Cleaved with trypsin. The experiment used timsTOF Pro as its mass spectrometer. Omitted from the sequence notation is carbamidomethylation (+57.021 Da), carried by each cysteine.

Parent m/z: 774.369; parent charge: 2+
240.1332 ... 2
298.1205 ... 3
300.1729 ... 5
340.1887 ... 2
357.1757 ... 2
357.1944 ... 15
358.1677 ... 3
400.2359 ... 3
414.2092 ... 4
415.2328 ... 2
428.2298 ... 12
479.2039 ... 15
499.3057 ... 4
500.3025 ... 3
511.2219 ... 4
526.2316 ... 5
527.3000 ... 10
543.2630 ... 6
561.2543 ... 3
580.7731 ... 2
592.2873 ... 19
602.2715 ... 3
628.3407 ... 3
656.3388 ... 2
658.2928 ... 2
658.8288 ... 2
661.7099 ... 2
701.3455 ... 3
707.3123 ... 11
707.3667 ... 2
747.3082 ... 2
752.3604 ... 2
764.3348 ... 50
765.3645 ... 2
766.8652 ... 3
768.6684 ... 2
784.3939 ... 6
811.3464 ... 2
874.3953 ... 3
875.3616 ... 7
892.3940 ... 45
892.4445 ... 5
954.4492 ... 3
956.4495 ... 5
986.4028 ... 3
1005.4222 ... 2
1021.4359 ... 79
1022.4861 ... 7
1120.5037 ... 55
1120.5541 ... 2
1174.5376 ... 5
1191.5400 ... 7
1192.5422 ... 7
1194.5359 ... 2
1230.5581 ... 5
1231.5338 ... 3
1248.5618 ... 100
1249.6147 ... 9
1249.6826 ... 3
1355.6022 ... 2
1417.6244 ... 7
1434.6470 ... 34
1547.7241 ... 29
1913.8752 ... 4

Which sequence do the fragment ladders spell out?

The precursor, m/z 774.369 with charge state 2+, has neutral mass 1546.723 Da.

y ions, from the C-terminus, starting at water plus a proton (19.018):
y? 479.2039: +460.1861 = residues not identified by this step
y? 592.2873: +113.0834 = L/I
y? 707.3123: +115.0250 = D
y? 764.3348: +57.0225 = G
y? 892.3940: +128.0592 = Q
y? 1021.4359: +129.0419 = E
y? 1120.5037: +99.0678 = V
y? 1191.5400: +71.0363 = A
y? 1248.5618: +57.0218 = G
y? 1434.6470: +186.0852 = W
From the final y ion to the full peptide (MH+): 113.08 = L/I

Starting from a proton (1.007), the b series reads from the N-terminus:
b2 300.1729: +299.1656 = tentatively L/I + W, order unknown
b3 357.1944: +57.0215 = G
b4 428.2298: +71.0354 = A
b5 527.3000: +99.0702 = V
b6 656.3388: +129.0388 = E
b7 784.3939: +128.0551 = Q
b9 956.4495: +172.0556 = tentatively D + G, order unknown

Sequence with mass gaps: LWGAVEQGDL<460.1861>. Read L as L or I.

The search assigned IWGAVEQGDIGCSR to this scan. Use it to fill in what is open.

460.1861 = GC[+57.0215]SR (calculated 460.185)
Total: 1546.720 Da calculated, 1546.723 Da from the precursor.

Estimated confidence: 99%
Peak identities:
- 1248.5618: y12
- 1021.4359: y9
- 1120.5037: y10
- 764.3348: y7
- 892.3940: y8
- 1434.6470: y13
- 1547.7241: parent
- 592.2873: y5
- 357.1944: b3
- 479.2039: y4
- 428.2298: b4
- 707.3123: y6
- 527.3000: b5
- 1192.5422: y11 13C
- 1191.5400: y11
- 875.3616: y8-NH3
- 1417.6244: y13-NH3
- 784.3939: b7
- 300.1729: b2
- 1230.5581: y12-H2O
- 956.4495: b9
- 499.3057: a5
- 511.2219: y9²⁺
- 1231.5338: y12-NH3
- 628.3407: a6
- 400.2359: a4
- 1355.6022: b13-H2O
- 656.3388: b6
- 357.1757: int VEQ
- 747.3082: y7-NH3
- 765.3645: parent-H2O²⁺